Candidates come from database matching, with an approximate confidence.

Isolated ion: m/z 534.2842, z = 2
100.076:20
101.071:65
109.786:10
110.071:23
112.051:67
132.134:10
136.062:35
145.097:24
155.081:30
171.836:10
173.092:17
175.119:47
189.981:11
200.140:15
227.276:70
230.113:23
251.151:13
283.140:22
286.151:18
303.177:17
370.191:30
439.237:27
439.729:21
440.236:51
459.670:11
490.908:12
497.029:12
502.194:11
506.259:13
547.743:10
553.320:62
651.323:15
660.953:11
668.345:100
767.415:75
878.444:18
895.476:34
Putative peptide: ATQVDIHQR
Certainty: 0.99
Formula: C44H74N16O15
Calculated monoisotopic mass: 1066.5520 Da
Precursor mass error: +1.8 ppm
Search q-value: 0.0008
Measured neutral mass: 1066.554 Da
Annotation: 101.071 -> imm. Q | 110.071 -> imm. H | 145.097 -> a2 | 155.081 -> b2-H2O | 173.092 -> b2 | 175.119 -> y1 | 230.113 -> int(TQ) | 251.151 -> int(IH) | 283.140 -> b3-H2O | 286.151 -> y2-NH3 | 303.177 -> y2 | 439.237 -> y7-H2O++ | 439.729 -> y7-NH3++ | 440.236 -> y3 | 553.320 -> y4 | 651.323 -> y5-NH3 | 668.345 -> y5 | 767.415 -> y6 | 878.444 -> y7-NH3 | 895.476 -> y7

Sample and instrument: Digestion enzyme: trypsin. Fragmentation: HCD.